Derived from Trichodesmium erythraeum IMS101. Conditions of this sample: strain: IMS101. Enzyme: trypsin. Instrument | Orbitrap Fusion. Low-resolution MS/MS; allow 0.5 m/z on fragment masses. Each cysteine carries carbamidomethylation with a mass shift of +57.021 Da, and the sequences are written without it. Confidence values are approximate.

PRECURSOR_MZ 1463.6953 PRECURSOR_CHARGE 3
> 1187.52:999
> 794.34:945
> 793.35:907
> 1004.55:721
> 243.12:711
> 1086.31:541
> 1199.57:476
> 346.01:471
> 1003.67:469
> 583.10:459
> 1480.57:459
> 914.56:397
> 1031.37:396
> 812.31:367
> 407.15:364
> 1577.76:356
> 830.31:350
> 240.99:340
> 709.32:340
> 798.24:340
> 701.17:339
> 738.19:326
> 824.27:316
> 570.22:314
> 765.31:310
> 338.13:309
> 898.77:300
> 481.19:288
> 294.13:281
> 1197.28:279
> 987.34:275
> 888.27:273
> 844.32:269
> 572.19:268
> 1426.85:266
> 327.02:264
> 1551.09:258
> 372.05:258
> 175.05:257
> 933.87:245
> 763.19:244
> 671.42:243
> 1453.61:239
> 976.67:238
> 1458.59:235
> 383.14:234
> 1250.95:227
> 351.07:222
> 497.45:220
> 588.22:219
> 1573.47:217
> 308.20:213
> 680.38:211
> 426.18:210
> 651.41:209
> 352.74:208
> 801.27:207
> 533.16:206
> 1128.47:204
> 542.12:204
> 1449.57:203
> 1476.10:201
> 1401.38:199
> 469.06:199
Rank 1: ELLSEEELDAVGAGDQGLM[Oxidation]FGFACNETPELM[Oxidation]PLPISLAHR
Certainty: 0.60
Next best: none
Ions assigned:
175.05  y1
383.14  y3
583.10  y5
793.35  y7
1003.67  y9
1187.52  y33^3+
243.12  b2
572.19  b5
701.17  b6
351.07  b6^2+
830.31  b7
294.13  y2-H2O
338.13  b3-H2O
812.31  b7-H2O